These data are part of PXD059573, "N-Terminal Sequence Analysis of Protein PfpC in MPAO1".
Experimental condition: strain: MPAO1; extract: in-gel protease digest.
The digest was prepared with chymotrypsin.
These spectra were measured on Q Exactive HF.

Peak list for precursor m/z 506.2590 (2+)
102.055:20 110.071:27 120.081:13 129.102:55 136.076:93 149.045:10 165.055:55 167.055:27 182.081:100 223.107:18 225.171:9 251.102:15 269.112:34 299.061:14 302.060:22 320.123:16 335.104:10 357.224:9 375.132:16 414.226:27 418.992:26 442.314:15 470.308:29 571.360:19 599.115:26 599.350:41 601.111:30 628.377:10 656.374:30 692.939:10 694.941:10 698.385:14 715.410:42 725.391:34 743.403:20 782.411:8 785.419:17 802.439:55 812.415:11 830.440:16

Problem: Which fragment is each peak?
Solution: 182.081 (y1), 136.076 (Y immonium), 802.439 (a8), 715.410 (a7), 599.350 (b5), 269.112 (y2), 725.391 (b7-18), 656.374 (b6), 470.308 (b4), 102.055 (E immonium), 743.403 (b7), 830.440 (b8), 442.314 (a4), 251.102 (y2-18), 628.377 (a6), 357.224 (b3)

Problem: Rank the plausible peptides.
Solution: {"RLSLEGSSY": "very high, 99%"}